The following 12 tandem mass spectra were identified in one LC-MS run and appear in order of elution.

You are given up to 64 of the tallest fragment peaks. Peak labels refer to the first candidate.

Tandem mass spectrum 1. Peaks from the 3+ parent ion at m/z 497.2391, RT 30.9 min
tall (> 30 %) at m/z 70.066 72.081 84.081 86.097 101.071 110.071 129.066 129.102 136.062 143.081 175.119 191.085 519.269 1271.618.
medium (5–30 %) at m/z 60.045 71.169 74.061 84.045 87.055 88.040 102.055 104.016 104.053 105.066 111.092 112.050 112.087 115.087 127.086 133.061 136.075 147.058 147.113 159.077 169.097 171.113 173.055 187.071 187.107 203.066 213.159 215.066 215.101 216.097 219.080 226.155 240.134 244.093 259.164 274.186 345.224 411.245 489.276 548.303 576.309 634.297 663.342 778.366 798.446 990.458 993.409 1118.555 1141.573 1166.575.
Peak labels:
- y1 +R, 175.119
- y2 +V, 274.186
- y3 +A, 345.224
- y4 +C[+71.0371], 519.269
- y5 +D, 634.297
- y9, 990.458
- y10 +K, 1118.555
- b2 +GA, 129.066
- b3 +D, 244.093
- a2, 101.071
- a3, 216.097
- immonium S, 60.045
- immonium P, 70.066
- immonium V, 72.081
- immonium T, 74.061
- immonium Q-NH3, 84.045
- immonium K-NH3, 84.081
- immonium D, 88.040
- immonium R-NH3, 112.087
Likeliest peptide: GADQKPTSADC[+71.0371]AVR
Reliability: 99%
Other candidates: none found
Modified residues: propionamide on C11; Calculated monoisotopic mass: 1488.6991 Da

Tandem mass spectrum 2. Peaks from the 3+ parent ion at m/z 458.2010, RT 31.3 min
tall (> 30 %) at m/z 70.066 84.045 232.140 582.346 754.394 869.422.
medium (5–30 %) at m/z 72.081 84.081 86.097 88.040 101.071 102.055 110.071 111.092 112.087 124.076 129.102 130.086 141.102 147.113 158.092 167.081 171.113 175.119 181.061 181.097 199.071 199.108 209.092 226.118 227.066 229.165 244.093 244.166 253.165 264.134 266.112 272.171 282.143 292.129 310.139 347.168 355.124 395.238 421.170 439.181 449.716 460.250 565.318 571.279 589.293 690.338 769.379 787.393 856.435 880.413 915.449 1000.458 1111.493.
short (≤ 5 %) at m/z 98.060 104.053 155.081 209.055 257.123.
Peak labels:
- y1 +R, 175.119
- y2 +P, 272.171
- y5 +GPR, 582.346
- y7 +GD, 754.394
- y8 +D, 869.422
- y9 +M, 1000.458
- y1-NH3, 158.092
- y5-NH3, 565.318
- y10-NH3, 1111.493
- b2-H2O, 227.066
- b3-H2O, 355.124
- a1, 102.055
- immonium P, 70.066
- immonium E-H2O, 84.045
- immonium D, 88.040
- immonium Q, 101.071
- immonium M, 104.053
- immonium R-NH3, 112.087
Likeliest peptide: EDQMDGDGPRPR
Reliability: 99%
Other candidates: none found
Modified residues: none; Calculated monoisotopic mass: 1371.5837 Da

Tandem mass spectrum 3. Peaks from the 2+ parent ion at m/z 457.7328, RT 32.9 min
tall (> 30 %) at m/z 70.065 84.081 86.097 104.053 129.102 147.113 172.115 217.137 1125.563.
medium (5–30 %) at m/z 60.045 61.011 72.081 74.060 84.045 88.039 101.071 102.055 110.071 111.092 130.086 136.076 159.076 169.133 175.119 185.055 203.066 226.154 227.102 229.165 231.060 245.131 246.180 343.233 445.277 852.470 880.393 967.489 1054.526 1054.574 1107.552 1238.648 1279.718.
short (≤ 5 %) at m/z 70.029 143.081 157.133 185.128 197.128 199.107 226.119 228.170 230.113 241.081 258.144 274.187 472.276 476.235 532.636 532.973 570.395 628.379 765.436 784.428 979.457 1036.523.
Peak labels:
- y1 +K, 147.113
- y4 +GLQ, 445.277
- b2 +[-17.0265]-QE, 241.081
- y1-H2O, 129.102
- y1-NH3, 130.086
- y2-NH3, 258.144
- a1, 84.045
- immonium T, 74.060
- immonium K-NH3, 84.081
- immonium L/I, 86.097
- immonium Q, 101.071
- immonium E, 102.055
Likeliest peptide: [-17.0265]-QETQGLQK
Reliability: 90%
Other candidates: none found
Modified residues: cyclisation to pyroglutamate on the N-terminus; Calculated monoisotopic mass: 913.4505 Da
Probably mixed in: MIASDSHRPEVK, 3+, precursor 457.23. Ions: b2 245.131, y2 246.180, y4 472.276, y5 628.379, y6 765.436, y7 852.470, y9 1054.526, y10 1125.563, y11 1238.648

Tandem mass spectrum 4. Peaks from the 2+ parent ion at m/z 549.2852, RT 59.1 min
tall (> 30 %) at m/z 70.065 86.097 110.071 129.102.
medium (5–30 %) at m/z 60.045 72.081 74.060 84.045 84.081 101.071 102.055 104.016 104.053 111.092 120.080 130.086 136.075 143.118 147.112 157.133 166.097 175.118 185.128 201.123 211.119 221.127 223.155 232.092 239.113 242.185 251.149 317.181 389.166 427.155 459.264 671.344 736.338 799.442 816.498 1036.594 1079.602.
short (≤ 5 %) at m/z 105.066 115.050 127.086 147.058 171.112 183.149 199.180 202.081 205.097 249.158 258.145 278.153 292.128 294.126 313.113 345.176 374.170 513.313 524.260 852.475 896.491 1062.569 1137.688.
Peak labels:
- y1 +K, 147.112
- y6, 799.442
- y7 +P, 896.491
- b2 +SN, 202.081
- y1-H2O, 129.102
- y1-NH3, 130.086
- y2-NH3, 258.145
- a1, 60.045
- immonium P, 70.065
- immonium T, 74.060
- immonium Q-NH3, 84.045
- immonium K-NH3, 84.081
- immonium L/I, 86.097
- immonium Q, 101.071
- immonium F, 120.080
- immonium Y, 136.075
Likeliest peptide: SNPTFYLQK
Reliability: 90%
Other candidates: none found
Modified residues: none; Calculated monoisotopic mass: 1096.5553 Da

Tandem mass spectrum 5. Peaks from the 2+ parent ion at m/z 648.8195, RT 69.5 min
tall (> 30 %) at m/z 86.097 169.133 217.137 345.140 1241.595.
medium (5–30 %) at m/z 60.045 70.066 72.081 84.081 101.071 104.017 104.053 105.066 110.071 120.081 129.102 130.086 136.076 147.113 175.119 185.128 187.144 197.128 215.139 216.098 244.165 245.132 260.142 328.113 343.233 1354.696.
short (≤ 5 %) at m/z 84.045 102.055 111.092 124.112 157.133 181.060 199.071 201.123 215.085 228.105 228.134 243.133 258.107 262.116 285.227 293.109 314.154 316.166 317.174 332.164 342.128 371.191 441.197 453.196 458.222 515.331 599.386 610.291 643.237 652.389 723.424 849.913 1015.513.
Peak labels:
- y1 +R, 175.119
- y4 +NIL, 515.331
- y5 +H, 652.389
- y6 +A, 723.424
- a1, 84.045
- immonium L/I, 86.097
- immonium Q, 101.071
- immonium E, 102.055
- immonium H, 110.071
- immonium F, 120.081
Likeliest peptide: [-17.0265]-QADFEAHNILR
Reliability: 90%
Other candidates: none found
Modified residues: cyclisation to pyroglutamate on the N-terminus; Calculated monoisotopic mass: 1295.6258 Da

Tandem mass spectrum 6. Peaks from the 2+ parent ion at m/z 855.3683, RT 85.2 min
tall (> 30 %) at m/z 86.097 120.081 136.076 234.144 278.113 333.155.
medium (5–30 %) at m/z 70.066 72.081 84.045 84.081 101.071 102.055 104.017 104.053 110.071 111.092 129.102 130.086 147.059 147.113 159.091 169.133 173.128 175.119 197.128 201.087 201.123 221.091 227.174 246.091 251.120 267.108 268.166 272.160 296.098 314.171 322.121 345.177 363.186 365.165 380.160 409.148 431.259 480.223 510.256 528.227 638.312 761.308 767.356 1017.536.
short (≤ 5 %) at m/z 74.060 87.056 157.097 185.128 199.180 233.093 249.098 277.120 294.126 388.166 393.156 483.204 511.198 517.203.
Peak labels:
- y1 +K, 147.113
- y2 +S, 234.144
- y3 +E, 363.186
- y4 +F, 510.256
- y6 +GA, 638.312
- y7 +E, 767.356
- b2 +YG, 221.091
- b3 +G, 278.113
- b4 +M, 409.148
- y1-H2O, 129.102
- y1-NH3, 130.086
- y3-H2O, 345.177
- GGM internal, 246.091
- FE internal, 277.120
- FC[+71.0371]-CO internal, 294.126
- FC[+71.0371] internal, 322.121
- C[+71.0371]NV internal, 388.166
- GGMF internal, 393.156
- C[+71.0371]NVE internal, 517.203
- immonium V, 72.081
- immonium E-H2O, 84.045
- immonium K-NH3, 84.081
- immonium N, 87.056
- immonium E, 102.055
- immonium M, 104.053
- immonium F, 120.081
- immonium Y, 136.076
Likeliest peptide: YGGMFC[+71.0371]NVEGAFESK
Reliability: 99%
Other candidates: none found
Modified residues: propionamide on C6; Calculated monoisotopic mass: 1708.7225 Da

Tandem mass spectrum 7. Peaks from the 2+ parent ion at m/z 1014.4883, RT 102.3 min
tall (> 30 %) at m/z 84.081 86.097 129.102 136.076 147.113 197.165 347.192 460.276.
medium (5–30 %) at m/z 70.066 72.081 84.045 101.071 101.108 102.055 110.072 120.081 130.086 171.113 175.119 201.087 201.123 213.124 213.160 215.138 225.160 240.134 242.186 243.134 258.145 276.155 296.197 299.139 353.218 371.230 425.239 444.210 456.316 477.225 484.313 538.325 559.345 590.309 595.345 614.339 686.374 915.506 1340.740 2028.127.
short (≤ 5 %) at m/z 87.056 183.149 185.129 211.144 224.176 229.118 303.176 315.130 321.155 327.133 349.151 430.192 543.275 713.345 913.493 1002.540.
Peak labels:
- y1 +R, 175.119
- y2 +Q, 303.176
- y3 +C[+71.0371], 477.225
- y4 +L, 590.309
- b2 +YY, 327.133
- y5-NH3, 686.374
- a2, 299.139
- GGAE internal, 315.130
- YGGA internal, 349.151
- immonium V, 72.081
- immonium E-H2O, 84.045
- immonium L/I, 86.097
- immonium Q, 101.071
- immonium E, 102.055
- immonium Y, 136.076
Likeliest peptide: YYGGAEVVDEIELLC[+71.0371]QR
Reliability: 90%
Other candidates: none found
Modified residues: propionamide on C15; Calculated monoisotopic mass: 2026.9670 Da
Probably mixed in: KLELSDNIISGGLEVLAEK, 2+, precursor 1014.57. Ions: y1 147.113, b2 242.186, y2 276.155, y3 347.192, b3 371.230, y4 460.276, b4 484.313, y5 559.345, b8 913.493, b13 1340.740

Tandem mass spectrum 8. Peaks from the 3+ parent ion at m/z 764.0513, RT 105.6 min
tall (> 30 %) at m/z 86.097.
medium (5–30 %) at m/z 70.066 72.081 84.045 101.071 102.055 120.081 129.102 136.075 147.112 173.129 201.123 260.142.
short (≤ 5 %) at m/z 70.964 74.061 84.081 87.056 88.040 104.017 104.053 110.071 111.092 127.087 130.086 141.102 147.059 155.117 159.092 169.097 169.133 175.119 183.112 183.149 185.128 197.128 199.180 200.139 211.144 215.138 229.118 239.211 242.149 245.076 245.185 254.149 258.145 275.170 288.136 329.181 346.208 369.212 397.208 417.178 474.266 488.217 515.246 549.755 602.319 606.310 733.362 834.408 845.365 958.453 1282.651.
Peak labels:
- y1 +K, 147.112
- y1++, 74.061
- y2 +Q, 275.170
- y3 +A, 346.208
- y4 +Q, 474.266
- y5 +Q, 602.319
- y6 +M, 733.362
- y7 +T, 834.408
- b2 +C[+71.0371]I, 288.136
- b3 +E, 417.178
- b4 +A, 488.217
- b7 +LDE, 845.365
- b8 +L, 958.453
- y1-H2O, 129.102
- y1-NH3, 130.086
- y2-NH3, 258.145
- y3-NH3, 329.181
- a1, 147.059
- a2, 260.142
- SL-CO internal, 173.129
- SL-H2O internal, 183.112
- AL internal, 185.128
- SL internal, 201.123
- LD internal, 229.118
- LQ internal, 242.149
- DE internal, 245.076
- immonium V, 72.081
- immonium E-H2O, 84.045
- immonium K-NH3, 84.081
- immonium L/I, 86.097
- immonium D, 88.040
- immonium Q, 101.071
- immonium E, 102.055
- immonium M, 104.053
Likeliest peptide: C[+71.0371]IEALDELASLQVTMQQAQK
Reliability: 99%
Other candidates: none found
Modified residues: propionamide on C1; Calculated monoisotopic mass: 2289.1345 Da

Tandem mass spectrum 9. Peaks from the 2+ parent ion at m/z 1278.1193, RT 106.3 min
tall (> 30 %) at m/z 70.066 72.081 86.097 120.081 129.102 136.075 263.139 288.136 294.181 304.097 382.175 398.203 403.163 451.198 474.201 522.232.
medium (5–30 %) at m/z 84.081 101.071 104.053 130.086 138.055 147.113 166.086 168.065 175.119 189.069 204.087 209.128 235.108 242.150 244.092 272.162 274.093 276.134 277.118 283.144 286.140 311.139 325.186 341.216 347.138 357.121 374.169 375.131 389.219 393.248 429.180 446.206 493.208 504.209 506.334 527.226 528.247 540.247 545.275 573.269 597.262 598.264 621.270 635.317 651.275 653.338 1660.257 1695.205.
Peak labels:
- y1 +K, 147.113
- y2 +F, 294.181
- y3 +V, 393.248
- y4 +L, 506.334
- b3 +VAD, 286.140
- b5 +GM, 474.201
- b6 +V, 573.269
- y1-H2O, 129.102
- y1-NH3, 130.086
- a5, 446.206
- a6, 545.275
- GAL internal, 242.150
- ADG internal, 244.092
- FGA internal, 276.134
- GMV internal, 288.136
- DGM internal, 304.097
- QLV internal, 341.216
- ADGM internal, 375.131
- FGAL internal, 389.219
- DGMV internal, 403.163
- immonium P, 70.066
- immonium V, 72.081
- immonium K-NH3, 84.081
- immonium L/I, 86.097
- immonium Q, 101.071
- immonium M, 104.053
- immonium F, 120.081
Likeliest peptide: VADGMVFGALLPC[+71.0371]EEC[+71.0371]SGQLVFK
Reliability: 90%
Other candidates: none found
Modified residues: propionamide on C13 and propionamide on C16; Calculated monoisotopic mass: 2554.2270 Da

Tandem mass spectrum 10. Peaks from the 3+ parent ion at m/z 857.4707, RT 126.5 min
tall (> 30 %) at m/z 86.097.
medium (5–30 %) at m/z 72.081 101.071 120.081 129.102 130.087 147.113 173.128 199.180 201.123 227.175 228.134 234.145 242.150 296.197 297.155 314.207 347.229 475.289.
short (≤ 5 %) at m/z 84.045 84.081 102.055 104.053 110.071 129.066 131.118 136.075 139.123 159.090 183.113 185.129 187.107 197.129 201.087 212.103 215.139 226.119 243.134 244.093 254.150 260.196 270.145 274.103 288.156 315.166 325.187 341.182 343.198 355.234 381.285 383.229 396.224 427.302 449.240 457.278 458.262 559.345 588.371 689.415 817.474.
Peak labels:
- y1 +K, 147.113
- y2 +S, 234.145
- y3 +L, 347.229
- y4 +Q, 475.289
- y5 +L, 588.371
- y6 +T, 689.415
- y7 +Q, 817.474
- b2 +GA, 129.066
- b3 +V, 228.134
- b4 +S, 315.166
- y1-H2O, 129.102
- y1-NH3, 130.087
- y4-H2O, 457.278
- y4-NH3, 458.262
- b4-H2O, 297.155
- b5-H2O, 396.224
- a2, 101.071
- SL-CO internal, 173.128
- SL-H2O internal, 183.113
- LA internal, 185.129
- VS internal, 187.107
- TL-H2O internal, 197.129
- LL-CO internal, 199.180
- AE internal, 201.087
- SL internal, 201.123
- TL internal, 215.139
- LL internal, 227.175
- LQ internal, 242.150
- EL internal, 243.134
- DGA internal, 244.093
- LQT-H2O internal, 325.187
- LQT internal, 343.198
- LLQ internal, 355.234
- immonium V, 72.081
- immonium E-H2O, 84.045
- immonium K-NH3, 84.081
- immonium L/I, 86.097
- immonium E, 102.055
Likeliest peptide: GAVSVDSLAELEDGALLLQTLQLSK
Reliability: 90%
Other candidates: none found
Modified residues: none; Calculated monoisotopic mass: 2569.3851 Da

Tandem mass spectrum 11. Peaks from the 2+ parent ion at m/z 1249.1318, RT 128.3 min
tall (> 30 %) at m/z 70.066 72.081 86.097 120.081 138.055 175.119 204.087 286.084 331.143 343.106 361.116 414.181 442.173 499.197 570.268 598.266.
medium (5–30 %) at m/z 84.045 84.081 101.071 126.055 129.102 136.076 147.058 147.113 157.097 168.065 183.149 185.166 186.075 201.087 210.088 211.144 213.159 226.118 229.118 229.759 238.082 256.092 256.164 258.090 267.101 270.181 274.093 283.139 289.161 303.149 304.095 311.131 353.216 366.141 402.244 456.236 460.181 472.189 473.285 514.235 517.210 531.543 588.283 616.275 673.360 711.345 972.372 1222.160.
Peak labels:
- y1 +R, 175.119
- y2 +N, 289.161
- y3 +I, 402.244
- y4 +A, 473.285
- y6 +EA, 673.360
- b2 +EC[+71.0371], 304.095
- b3 +G, 361.116
- b4 +V, 460.181
- b5 +G, 517.210
- b6 +V, 616.275
- b2-H2O, 286.084
- b3-H2O, 343.106
- b4-H2O, 442.173
- b5-H2O, 499.197
- b6-H2O, 598.266
- b7-H2O, 711.345
- a6, 588.283
- GV-CO internal, 129.102
- GV internal, 157.097
- VI-CO internal, 185.166
- EA internal, 201.087
- VI internal, 213.159
- VE internal, 229.118
- VGV internal, 256.164
- GVI internal, 270.181
- C[+71.0371]GV internal, 331.143
- immonium P, 70.066
- immonium V, 72.081
- immonium E-H2O, 84.045
- immonium L/I, 86.097
- immonium Q, 101.071
Likeliest peptide: EC[+71.0371]GVGVIVTPEQIEEAVEAAINR
Reliability: 90%
Other candidates: none found
Modified residues: propionamide on C2; Calculated monoisotopic mass: 2496.2530 Da

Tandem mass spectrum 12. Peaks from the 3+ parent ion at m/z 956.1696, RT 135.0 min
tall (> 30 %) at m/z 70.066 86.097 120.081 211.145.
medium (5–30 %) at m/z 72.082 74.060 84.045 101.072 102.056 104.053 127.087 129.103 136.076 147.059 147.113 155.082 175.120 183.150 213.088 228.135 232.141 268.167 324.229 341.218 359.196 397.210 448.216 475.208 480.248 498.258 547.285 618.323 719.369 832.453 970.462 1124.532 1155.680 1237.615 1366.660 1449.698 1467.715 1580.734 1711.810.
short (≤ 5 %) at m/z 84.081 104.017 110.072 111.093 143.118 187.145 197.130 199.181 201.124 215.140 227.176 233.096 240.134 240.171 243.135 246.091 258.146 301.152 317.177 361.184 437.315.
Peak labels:
- y1 +R, 175.120
- y2 +G, 232.141
- y3 +E, 361.184
- y4 +S, 448.216
- y5 +V, 547.285
- y6 +A, 618.323
- y7 +T, 719.369
- y8 +L, 832.453
- y11 +PLL, 1155.680
- b4, 475.208
- b9, 970.462
- b11 +PG, 1124.532
- b12 +L, 1237.615
- b13 +E, 1366.660
- b14 +T, 1467.715
- y6-NH3++, 301.152
- b14-H2O, 1449.698
- b15-H2O, 1580.734
- a1, 147.059
- PG-CO internal, 127.087
- PG internal, 155.082
- LP-CO internal, 183.150
- LT-CO internal, 187.145
- LT-H2O internal, 197.130
- LL-CO internal, 199.181
- LP internal, 211.145
- LT internal, 215.140
- LL internal, 227.176
- TM internal, 233.096
- AVS-H2O internal, 240.134
- LE internal, 243.135
- AVS internal, 258.146
- PGL internal, 268.167
- LPL internal, 324.229
- TAVS internal, 359.196
- PGLE internal, 397.210
- LPLL internal, 437.315
- PGLET internal, 498.258
- immonium P, 70.066
- immonium V, 72.082
- immonium T, 74.060
- immonium E-H2O, 84.045
- immonium L/I, 86.097
- immonium E, 102.056
- immonium M, 104.053
- immonium F, 120.081
Likeliest peptide: C[+71.0371]GSRPPPGFPGLETMLPLLLTAVSEGR
Reliability: 99%
Other candidates: none found
Modified residues: propionamide on C1; Calculated monoisotopic mass: 2865.4881 Da

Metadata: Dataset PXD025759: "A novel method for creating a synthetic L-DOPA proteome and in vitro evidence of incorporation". Taxon: Homo sapiens. Recorded for this sample: strain: SH-SY5Y; material: cell lysate tryptic digest (pooled, untreated cells); treatment: none (unconverted control digest); dose: none. The digesting enzyme was trypsin. The measurements were made on Q Exactive.